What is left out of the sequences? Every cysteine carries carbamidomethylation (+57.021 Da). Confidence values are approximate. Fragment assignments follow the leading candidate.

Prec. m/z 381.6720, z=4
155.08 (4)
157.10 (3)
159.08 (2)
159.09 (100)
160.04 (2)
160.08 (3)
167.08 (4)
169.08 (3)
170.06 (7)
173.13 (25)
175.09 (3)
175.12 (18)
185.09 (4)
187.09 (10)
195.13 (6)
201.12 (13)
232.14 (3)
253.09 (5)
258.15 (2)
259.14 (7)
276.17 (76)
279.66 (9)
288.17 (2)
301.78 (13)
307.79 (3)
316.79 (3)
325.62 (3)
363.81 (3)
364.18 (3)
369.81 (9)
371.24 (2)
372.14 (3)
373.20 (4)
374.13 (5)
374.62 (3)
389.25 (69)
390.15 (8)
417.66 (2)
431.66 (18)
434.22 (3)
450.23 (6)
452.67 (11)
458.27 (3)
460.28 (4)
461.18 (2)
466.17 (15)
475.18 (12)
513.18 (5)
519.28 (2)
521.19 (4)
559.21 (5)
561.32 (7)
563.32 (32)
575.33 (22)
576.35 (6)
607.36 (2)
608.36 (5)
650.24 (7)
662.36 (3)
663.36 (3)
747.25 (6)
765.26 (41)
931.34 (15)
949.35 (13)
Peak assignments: 175.12: y(1) +R; 276.17: y(2) +T; 389.25: y(3) +I; 195.13: y(3)++; 575.33: y(4) +W; 288.17: y(4)++; 662.36: y(5) +S; 253.09: b(2) +DH; 390.15: b(3) +H; 521.19: b(4) +M; 650.24: b(5) +E; 325.62: b(5)++; 765.26: b(6) +D; 431.66: b(7)++ +P; 949.35: b(8) +S; 475.18: b(8)++; 258.15: y(2)-H2O; 259.14: y(2)-NH3; 371.24: y(3)-H2O; 279.66: y(4)-NH3++; 372.14: b(3)-H2O; 747.25: b(6)-H2O; 374.13: b(6)-H2O++; 931.34: b(8)-H2O; 466.17: b(8)-H2O++; 559.21: b(9)-H2O++; 157.10: internal PS-CO; 167.08: internal PS-H2O; 185.09: internal PS; 513.18: internal HMED; 159.09: imm. W
Top hit: DHHMEDPSWITR
P(correct): 99%
Modifications: none; Calculated monoisotopic mass: 1522.6623 Da; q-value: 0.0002; Protein match: Zinc finger and BTB domain-containing protein 20 (Zbtb20, Q8K0L9); Residues: 279-290; Taxon: Mus musculus; Precursor neutral mass: 1522.659 Da

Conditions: Taxon: Mus musculus. Recorded for this sample: strain: C57BL/6N; extract: nuclear lysate immunoprecipitation. Enzymatic digestion was performed using trypsin. Peptides were fragmented with HCD and the spectra were recorded on Orbitrap Exploris 480.